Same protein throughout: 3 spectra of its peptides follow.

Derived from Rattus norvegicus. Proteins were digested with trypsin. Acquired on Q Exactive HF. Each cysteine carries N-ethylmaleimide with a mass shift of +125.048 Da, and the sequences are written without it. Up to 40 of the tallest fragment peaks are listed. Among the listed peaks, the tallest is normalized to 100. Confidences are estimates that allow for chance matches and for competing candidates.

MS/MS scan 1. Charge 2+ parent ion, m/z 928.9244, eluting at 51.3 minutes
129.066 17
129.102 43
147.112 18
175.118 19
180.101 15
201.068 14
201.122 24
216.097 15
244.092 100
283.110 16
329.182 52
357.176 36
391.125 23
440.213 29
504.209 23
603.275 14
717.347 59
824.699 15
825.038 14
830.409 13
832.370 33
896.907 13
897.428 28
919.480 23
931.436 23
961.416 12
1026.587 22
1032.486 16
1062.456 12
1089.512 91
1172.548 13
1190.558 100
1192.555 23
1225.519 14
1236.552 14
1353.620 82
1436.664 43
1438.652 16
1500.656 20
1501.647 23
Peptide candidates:
1. GADIM[Oxidation]YTGTVDCWRK 90%
Peak labels:
129.066 17 b2+
129.102 43 y1-H2O+
147.112 18 y1+
175.118 19 unknown
180.101 15 unknown
201.068 14 unknown
201.122 24 internal-TV
216.097 15 a3+
244.092 100 b3+
283.110 16 unknown
329.182 52 a4+
357.176 36 b4+
391.125 23 unknown
440.213 29 b5-CH4SO+
504.209 23 b5+
603.275 14 b6-CH4SO+
717.347 59 y4+
824.699 15 unknown
825.038 14 unknown
830.409 13 unknown
832.370 33 y5+
896.907 13 unknown
897.428 28 unknown
919.480 23 unknown
931.436 23 y6+
961.416 12 unknown
1026.587 22 unknown
1032.486 16 y7+
1062.456 12 unknown
1089.512 91 y8+
1172.548 13 y9-H2O+
1190.558 100 y9+
1192.555 23 unknown
1225.519 14 unknown
1236.552 14 unknown
1353.620 82 y10+
1436.664 43 y11-CH4SO+
1438.652 16 unknown
1500.656 20 y11+
1501.647 23 y11+ 13C

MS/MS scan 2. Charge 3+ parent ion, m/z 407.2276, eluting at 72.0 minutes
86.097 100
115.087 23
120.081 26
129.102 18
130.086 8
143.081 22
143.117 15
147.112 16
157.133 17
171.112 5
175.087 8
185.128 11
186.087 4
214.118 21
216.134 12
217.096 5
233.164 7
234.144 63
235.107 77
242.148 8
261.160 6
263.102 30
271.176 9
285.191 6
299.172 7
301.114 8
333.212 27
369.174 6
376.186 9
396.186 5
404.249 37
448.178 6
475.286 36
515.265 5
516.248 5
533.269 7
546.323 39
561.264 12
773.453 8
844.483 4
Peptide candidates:
1. DFLAGGIAAAVSK 99%
Peak labels:
86.097 100 imm L/I
115.087 23 internal-AA-CO
120.081 26 imm F
129.102 18 y1-H2O+
130.086 8 y1-NH3+
143.081 22 internal-AA
143.117 15 internal-GI-CO
147.112 16 y1+
157.133 17 internal-LA-CO
171.112 5 internal-GI
175.087 8 unknown
185.128 11 internal-LA
186.087 4 internal-AGG
214.118 21 internal-AAA
216.134 12 y2-H2O+
217.096 5 unknown
233.164 7 internal-FL-CO
234.144 63 y2+
235.107 77 a2+
242.148 8 internal-LAG
261.160 6 internal-FL
263.102 30 b2+
271.176 9 unknown
285.191 6 unknown
299.172 7 internal-LAGG
301.114 8 unknown
333.212 27 y3+
369.174 6 unknown
376.186 9 b3+
396.186 5 unknown
404.249 37 y4+
448.178 6 unknown
475.286 36 y5+
515.265 5 unknown
516.248 5 unknown
533.269 7 a6+
546.323 39 y6+
561.264 12 b6+
773.453 8 y9+
844.483 4 y10+

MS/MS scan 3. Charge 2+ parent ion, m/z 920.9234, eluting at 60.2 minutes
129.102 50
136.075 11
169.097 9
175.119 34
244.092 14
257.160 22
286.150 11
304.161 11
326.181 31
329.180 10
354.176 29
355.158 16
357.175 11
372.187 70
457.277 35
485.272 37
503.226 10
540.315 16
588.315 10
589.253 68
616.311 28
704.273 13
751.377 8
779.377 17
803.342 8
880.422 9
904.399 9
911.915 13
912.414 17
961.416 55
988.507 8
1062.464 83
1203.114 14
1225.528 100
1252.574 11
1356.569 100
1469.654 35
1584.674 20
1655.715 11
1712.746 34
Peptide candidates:
1. KGADIMYTGTVDCWR 99%
Peak labels:
129.102 50 unknown
136.075 11 imm Y
169.097 9 b2-NH3+
175.119 34 y1+
244.092 14 internal-GAD
257.160 22 b3+
286.150 11 unknown
304.161 11 unknown
326.181 31 unknown
329.180 10 unknown
354.176 29 b4-H2O+
355.158 16 b4-NH3+
357.175 11 internal-GADI
372.187 70 b4+
457.277 35 a5+
485.272 37 b5+
503.226 10 unknown
540.315 16 unknown
588.315 10 a6+
589.253 68 y3+
616.311 28 b6+
704.273 13 y4+
751.377 8 a7+
779.377 17 b7+
803.342 8 y5+
880.422 9 b8+
904.399 9 y6+
911.915 13 parent-H2O++
912.414 17 parent-NH3++
961.416 55 y7+
988.507 8 unknown
1062.464 83 y8+
1203.114 14 unknown
1225.528 100 y9+
1252.574 11 b12+
1356.569 100 y10+
1469.654 35 y11+
1584.674 20 y12+
1655.715 11 y13+
1712.746 34 y14+

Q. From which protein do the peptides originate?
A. ADP/ATP translocase 1 (Slc25a4, Q05962).

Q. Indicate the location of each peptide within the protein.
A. DFLAGGIAAAVSK (11-23), KGADIMYTGTVDCWR (245-259), GADIMYTGTVDCWRK (246-260).

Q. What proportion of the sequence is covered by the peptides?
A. 10% of the sequence (29 out of 298 residues).